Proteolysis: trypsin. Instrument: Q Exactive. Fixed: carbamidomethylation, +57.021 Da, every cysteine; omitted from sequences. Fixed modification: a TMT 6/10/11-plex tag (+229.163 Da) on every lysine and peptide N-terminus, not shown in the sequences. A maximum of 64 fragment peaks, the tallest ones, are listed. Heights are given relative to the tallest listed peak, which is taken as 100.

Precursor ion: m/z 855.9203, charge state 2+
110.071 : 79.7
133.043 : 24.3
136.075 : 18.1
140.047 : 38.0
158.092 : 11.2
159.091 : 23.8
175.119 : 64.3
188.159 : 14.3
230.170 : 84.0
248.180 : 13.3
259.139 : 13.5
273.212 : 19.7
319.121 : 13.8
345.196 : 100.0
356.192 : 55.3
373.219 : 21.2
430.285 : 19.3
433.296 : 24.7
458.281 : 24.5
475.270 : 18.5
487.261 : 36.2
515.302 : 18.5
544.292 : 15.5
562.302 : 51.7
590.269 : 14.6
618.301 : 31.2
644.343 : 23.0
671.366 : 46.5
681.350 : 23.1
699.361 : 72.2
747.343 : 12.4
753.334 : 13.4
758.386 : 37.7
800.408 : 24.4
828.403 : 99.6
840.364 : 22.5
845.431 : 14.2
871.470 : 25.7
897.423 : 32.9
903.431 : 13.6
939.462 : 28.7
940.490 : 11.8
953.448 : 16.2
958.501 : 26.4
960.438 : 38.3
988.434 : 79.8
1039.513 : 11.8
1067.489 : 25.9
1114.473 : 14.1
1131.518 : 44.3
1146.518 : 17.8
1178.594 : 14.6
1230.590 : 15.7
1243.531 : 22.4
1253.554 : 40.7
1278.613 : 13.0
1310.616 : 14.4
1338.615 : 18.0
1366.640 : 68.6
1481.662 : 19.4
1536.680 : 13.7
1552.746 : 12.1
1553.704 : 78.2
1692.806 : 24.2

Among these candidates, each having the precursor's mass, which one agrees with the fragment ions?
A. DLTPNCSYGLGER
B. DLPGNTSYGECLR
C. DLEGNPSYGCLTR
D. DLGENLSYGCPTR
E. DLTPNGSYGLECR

Answer: D

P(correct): 0.99
Fragment ions: [(345.196, "b1"), (230.170, "whole tag"), (1366.640, "y12"), (175.119, "y1"), (356.192, "y3-NH3"), (1253.554, "y11"), (758.386, "b5"), (958.501, "b7"), (1067.489, "y9"), (871.470, "b6"), (458.281, "b2"), (133.043, "C(cam) immonium"), (644.343, "b4"), (840.364, "y7"), (373.219, "y3"), (430.285, "a2"), (515.302, "b3"), (136.075, "Y immonium"), (1338.615, "b10"), (953.448, "y8"), (1178.594, "b9"), (590.269, "y5"), (1310.616, "a10"), (259.139, "y2-NH3"), (753.334, "y6"), (940.490, "b7-H2O"), (158.092, "y1-NH3")]